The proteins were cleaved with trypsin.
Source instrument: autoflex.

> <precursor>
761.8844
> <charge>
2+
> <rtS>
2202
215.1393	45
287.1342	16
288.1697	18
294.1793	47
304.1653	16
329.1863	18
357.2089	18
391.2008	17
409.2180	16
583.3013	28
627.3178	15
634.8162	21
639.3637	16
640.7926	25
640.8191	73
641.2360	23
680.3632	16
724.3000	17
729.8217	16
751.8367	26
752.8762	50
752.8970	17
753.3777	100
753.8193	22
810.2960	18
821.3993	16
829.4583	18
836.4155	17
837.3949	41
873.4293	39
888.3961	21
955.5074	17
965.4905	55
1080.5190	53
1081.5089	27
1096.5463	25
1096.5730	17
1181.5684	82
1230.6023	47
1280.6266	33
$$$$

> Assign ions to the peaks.
- 294.1793: y2 +FK
- 837.3949: y7
- 965.4905: y8 +K
- 1080.5190: y9 +D
- 1181.5684: y10 +T
- 1280.6266: y11 +V
- 640.8191: y11²⁺
- 391.2008: y3-H2O
- 1096.5463: b10-H2O
- 215.1393: a2
- 752.8762: prec-H2O²⁺
- 753.3777: prec-NH3²⁺

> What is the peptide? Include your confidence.
EIVTDKEDALDFK
Confidence: 0.99
Other contenders: none in contention

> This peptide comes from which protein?
Cyclin-dependent kinase 13 (CDK13, Q14004), residues 769 to 781.

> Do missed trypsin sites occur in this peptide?
No cut occurred after K6, so the count is 1.